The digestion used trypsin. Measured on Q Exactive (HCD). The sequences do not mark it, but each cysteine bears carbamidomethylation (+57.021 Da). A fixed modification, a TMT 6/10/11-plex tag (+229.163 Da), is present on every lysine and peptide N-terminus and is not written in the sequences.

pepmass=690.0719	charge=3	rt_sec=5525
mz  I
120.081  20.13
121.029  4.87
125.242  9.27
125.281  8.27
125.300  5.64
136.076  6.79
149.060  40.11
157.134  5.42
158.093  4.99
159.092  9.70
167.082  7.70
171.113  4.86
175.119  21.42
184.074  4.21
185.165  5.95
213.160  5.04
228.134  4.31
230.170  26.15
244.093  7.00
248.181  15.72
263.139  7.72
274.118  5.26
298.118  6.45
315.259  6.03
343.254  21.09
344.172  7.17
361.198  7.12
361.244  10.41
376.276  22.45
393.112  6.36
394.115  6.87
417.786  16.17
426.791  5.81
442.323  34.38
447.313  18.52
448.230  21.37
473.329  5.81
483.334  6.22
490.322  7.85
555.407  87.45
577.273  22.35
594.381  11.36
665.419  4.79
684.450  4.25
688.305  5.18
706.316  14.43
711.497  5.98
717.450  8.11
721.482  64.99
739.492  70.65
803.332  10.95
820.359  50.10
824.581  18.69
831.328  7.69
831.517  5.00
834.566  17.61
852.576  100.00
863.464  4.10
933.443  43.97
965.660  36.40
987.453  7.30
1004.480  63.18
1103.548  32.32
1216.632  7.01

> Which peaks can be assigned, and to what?
- y1+ +R, 175.119
- y2+ +W, 361.198
- y3+ +S, 448.230
- y4+ +E, 577.273
- y5+ +E, 706.316
- y6+ +N, 820.359
- y7+ +L, 933.443
- y8+ +A, 1004.480
- y9+ +V, 1103.548
- y10+ +L, 1216.632
- b1+ +L, 343.254
- b2+ +V, 442.323
- b3+ +L, 555.407
- b5+ +PS, 739.492
- b6+ +L, 852.576
- b7+ +L, 965.660
- y1-NH3+, 158.093
- y2-NH3+, 344.172
- y5-H2O+, 688.305
- y6-NH3+, 803.332
- y8-NH3+, 987.453
- b5-H2O+, 721.482
- b6-H2O+, 834.566
- a1+, 315.259
- a5+, 711.497
- a6+, 824.581
- int VA, 171.113
- int VL-CO, 185.165
- int VL, 213.160
- int LN, 228.134
- int NE, 244.093
- int SW, 274.118
- W immonium, 159.092
- cleaved tag, 230.170

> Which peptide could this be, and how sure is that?
1) LVLPSLLVALNEESWR (confidence 99%)